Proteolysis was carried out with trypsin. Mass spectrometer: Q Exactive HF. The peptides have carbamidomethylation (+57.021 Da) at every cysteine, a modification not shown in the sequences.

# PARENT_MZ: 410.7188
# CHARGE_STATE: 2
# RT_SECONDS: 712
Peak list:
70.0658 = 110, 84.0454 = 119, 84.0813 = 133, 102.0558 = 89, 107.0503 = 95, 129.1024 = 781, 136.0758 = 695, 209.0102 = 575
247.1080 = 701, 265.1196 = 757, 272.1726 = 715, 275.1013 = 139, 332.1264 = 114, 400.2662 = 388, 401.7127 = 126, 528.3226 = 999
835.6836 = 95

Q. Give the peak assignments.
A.
* 272.1726 = y2+
* 400.2662 = y3+
* 528.3226 = y5+
* 275.1013 = b2-H2O+
* 332.1264 = b3-H2O+
* 102.0558 = a1+
* 265.1196 = a2+
* 401.7127 = prec-H2O++
* 70.0658 = Imm-P
* 84.0454 = Imm-E-H2O
* 84.0813 = Imm-K-NH3
* 136.0758 = Imm-Y

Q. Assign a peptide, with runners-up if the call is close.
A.
1. EYGAKPR (confidence 95%)

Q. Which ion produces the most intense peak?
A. Identity of m/z 528.3226: y5+ - the last 5 residues (GAKPR), charge 1+.

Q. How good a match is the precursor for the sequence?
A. From the calculated m/z, 410.7192, an error of -1.0 ppm follows.

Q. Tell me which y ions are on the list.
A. y2, y3 and y5.